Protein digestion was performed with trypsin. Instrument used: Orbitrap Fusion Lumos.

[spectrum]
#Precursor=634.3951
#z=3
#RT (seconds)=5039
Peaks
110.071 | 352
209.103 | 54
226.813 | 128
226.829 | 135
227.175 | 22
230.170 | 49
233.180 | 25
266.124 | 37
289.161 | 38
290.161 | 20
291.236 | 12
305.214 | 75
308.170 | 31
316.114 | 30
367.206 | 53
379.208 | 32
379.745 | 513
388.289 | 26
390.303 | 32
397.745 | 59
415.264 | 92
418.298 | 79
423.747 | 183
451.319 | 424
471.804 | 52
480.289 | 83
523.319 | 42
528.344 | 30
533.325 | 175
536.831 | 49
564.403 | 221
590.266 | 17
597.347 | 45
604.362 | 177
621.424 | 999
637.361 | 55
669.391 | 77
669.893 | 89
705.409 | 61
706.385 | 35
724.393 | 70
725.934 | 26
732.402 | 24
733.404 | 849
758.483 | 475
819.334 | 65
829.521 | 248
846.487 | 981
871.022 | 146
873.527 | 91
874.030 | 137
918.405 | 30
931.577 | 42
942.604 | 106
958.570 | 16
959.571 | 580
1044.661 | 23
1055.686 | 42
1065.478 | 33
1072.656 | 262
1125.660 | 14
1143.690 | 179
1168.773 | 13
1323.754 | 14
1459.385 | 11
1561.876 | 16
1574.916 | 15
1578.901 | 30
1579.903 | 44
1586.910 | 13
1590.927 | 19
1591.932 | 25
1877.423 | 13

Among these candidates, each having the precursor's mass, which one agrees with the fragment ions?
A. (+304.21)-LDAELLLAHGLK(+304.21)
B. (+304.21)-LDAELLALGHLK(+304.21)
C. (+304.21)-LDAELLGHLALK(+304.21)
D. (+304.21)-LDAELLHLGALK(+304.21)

Chosen: A ((+304.21)-LDAELLLAHGLK(+304.21)). Matched b and y ion counts: 22 for A, 18 for B, 15 for C and 15 for D.

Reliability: 99%
Fragment annotation:
m/z 451.319: y1
m/z 564.403: y2
m/z 621.424: y3
m/z 758.483: y4
m/z 379.745: y4²⁺
m/z 829.521: y5
m/z 415.264: y5²⁺
m/z 942.604: y6
m/z 471.804: y6²⁺
m/z 1055.686: y7
m/z 528.344: y7²⁺
m/z 1168.773: y8
m/z 418.298: b1
m/z 533.325: b2
m/z 604.362: b3
m/z 733.404: b4
m/z 846.487: b5
m/z 959.571: b6
m/z 1072.656: b7
m/z 1143.690: b8
m/z 669.391: b10²⁺
m/z 725.934: b11²⁺
m/z 390.303: a1
m/z 705.409: a4
m/z 931.577: a6
m/z 1044.661: a7
m/z 209.103: internal AH
m/z 227.175: internal LL
m/z 266.124: internal AHG
m/z 308.170: internal HGL
m/z 316.114: internal DAE
m/z 379.208: internal LAHG
m/z 110.071: imm. H
m/z 305.214: intact tag
m/z 669.893: b10²⁺ M+1